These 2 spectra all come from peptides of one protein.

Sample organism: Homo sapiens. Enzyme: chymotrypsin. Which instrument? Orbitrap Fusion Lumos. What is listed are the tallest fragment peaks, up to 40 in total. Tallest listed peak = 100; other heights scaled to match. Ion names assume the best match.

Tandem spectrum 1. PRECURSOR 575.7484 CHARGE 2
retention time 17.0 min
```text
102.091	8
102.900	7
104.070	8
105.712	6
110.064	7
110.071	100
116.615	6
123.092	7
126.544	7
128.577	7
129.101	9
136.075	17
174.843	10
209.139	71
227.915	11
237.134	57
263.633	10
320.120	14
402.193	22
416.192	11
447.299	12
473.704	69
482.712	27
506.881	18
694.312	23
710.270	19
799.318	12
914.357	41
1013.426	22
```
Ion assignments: 320.120 y2 +DW, 914.357 y7, 1013.426 y8 +V, 237.134 b2 +HV, 694.312 b6, 416.192 b7^2 +H, 473.704 b8^2 +D, 209.139 a2, 110.071 imm H
Likeliest peptide: HVDINDHDW
Chance of being right: 0.99

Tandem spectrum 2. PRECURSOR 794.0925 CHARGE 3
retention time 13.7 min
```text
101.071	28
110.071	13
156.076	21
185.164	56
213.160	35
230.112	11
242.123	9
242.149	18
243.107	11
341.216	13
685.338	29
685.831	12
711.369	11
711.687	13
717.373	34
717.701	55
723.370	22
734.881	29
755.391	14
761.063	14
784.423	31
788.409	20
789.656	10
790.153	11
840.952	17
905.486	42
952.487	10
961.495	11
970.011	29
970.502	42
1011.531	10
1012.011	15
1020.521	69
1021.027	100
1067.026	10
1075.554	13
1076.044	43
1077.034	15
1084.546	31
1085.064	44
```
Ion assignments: 156.076 y1 +H, 243.107 y2 +S, 685.338 y11^2, 734.881 y12^2 +V, 784.423 y13^2 +V, 840.952 y14^2 +L, 905.486 y15^2 +E, 970.011 y16^2 +E, 1020.521 y17^2 +T, 1084.546 y18^2 +Q, 723.370 y18^3, 761.063 y19^3 +L, 213.160 b2 +VL, 341.216 b3 +Q, 961.495 y16-NH3^2, 1011.531 y17-H2O^2, 1012.011 y17-NH3^2, 1075.554 y18-H2O^2, 1076.044 y18-NH3^2, 185.164 a2, 788.409 prec-NH3^3, 230.112 QT internal, 242.149 LQ internal, 101.071 imm Q, 110.071 imm H, 1021.027 y17^2 isotope
Likeliest peptide: VLQTEELVVNKQQRETKNSH
Chance of being right: 0.99

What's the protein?
Semenogelin-2 (SEMG2, Q02383).

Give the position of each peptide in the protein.
HVDINDHDW (70-78), VLQTEELVVNKQQRETKNSH (195-214).

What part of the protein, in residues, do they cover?
29 of 582 residues covered (5%).